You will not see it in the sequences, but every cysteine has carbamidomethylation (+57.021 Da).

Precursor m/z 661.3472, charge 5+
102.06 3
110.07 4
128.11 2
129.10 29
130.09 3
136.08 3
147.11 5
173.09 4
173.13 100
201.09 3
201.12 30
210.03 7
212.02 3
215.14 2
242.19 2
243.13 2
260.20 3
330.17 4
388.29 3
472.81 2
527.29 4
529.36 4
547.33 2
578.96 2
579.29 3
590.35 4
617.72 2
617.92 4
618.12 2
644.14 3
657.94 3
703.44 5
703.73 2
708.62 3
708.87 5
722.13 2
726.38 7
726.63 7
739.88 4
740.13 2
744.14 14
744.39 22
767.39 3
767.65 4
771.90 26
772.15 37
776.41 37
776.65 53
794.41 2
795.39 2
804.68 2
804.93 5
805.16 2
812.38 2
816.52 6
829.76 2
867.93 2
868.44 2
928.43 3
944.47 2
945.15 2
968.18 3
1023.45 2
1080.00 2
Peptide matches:
  SLEAASEKYSEKEDKYEEEIKLLSDKLK [0.90]
Modifications: none
Formula: C145H236N34O53
Calculated mass: 3301.6817 Da
Source protein: Tropomyosin alpha-4 chain (TPM4, P67936)
Protein positions: 170-197
Organism: Homo sapiens
Measured neutral mass: 3301.700 Da
Order not shown by the fragments: S1-L2, A5-E19, S24-D25
Ions assigned: [(102.06, "imm. E"), (129.10, "y1-H2O"), (130.09, "y1-NH3"), (136.08, "imm. Y"), (147.11, "y1"), (173.13, "a2"), (201.12, "b2"), (242.19, "y2-H2O"), (260.20, "y2"), (330.17, "b3"), (388.29, "y3"), (472.81, "y8^2"), (529.36, "y9^2"), (590.35, "y5"), (657.94, "precursor-NH3^5"), (816.52, "y7"), (968.18, "y24^3")]

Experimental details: The origin of the sample is Homo sapiens. The study maps the p130Cas interactome in human umbilical vein endothelial cells and how it changes over time after VEGF stimulation. Cells overexpressing wild-type p130Cas or a non-phosphorylatable 15F mutant were stimulated with VEGF for 0, 10, 30 or 60 min, and p130Cas immunoprecipitates were analysed by label-free LC-MS/MS. Isotype-matched IgG control immunoprecipitates served as background controls, with three biological replicates each in technical duplicate. Recorded for this sample: strain: HUVEC; material: endothelial cell lysate immunoprecipitate; treatment: VEGF; time: 60 min; method: nanoLC-MS/MS Q Exactive, label-free DDA. Peptides were produced with trypsin as the protease. Fragment ions were generated by HCD.